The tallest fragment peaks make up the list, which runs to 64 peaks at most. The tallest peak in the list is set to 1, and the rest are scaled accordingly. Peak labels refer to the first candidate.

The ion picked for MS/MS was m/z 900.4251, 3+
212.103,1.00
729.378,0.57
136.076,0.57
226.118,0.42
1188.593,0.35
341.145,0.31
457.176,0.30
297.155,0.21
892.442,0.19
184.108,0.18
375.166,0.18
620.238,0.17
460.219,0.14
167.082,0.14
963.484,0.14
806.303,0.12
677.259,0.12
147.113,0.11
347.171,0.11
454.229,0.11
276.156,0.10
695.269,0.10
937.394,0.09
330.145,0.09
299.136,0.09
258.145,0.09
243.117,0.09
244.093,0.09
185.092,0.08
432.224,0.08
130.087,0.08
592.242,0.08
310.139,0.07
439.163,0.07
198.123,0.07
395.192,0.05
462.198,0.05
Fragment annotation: y_1 +K (147.113); y_2 +E (276.156); y_6 (729.378); y_7 +Y (892.442); y_8 +A (963.484); y_10 +PQ (1188.593); b_6 (695.269); b_8 +EI (937.394); y_1-NH3 (130.087); y_2-H2O (258.145); b_3-H2O (310.139); b_4-H2O (457.176); b_5-H2O (620.238); b_6-H2O (677.259); b_7-H2O (806.303); internal-SP-H2O (167.082); internal-PN-CO (184.108); internal-SP (185.092); internal-PQ-CO (198.123); internal-PN (212.103); internal-PQ (226.118); internal-NE (244.093); internal-PQA (297.155); internal-SPN (299.136); internal-PNE (341.145); internal-PNY (375.166); internal-PNEI (454.229); internal-YPQA (460.219); internal-SPNY (462.198); immonium Y (136.076)
ID: EPTM[+15.9949]YGEILSPNYPQAYPNEIEK (fairly high)
Modified residues: oxidation on M4 | Formula: C121H179N27O41S | Theoretical neutral mass: 2698.2472 Da | Intensity explained: 92% | Observed mass: 2698.253 Da | Order taken from the database: E1-G6, E7-I8, L9-Y13, P14-Q15, P18-I21

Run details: This one is from Equus caballus. Conditions of this sample: material: synovial fluid; health: osteoarthritis; extract: ProteoMiner low-abundance protein enrichment, on-bead tryptic digest. Protein cleavage by trypsin. Spectrometer: Q Exactive.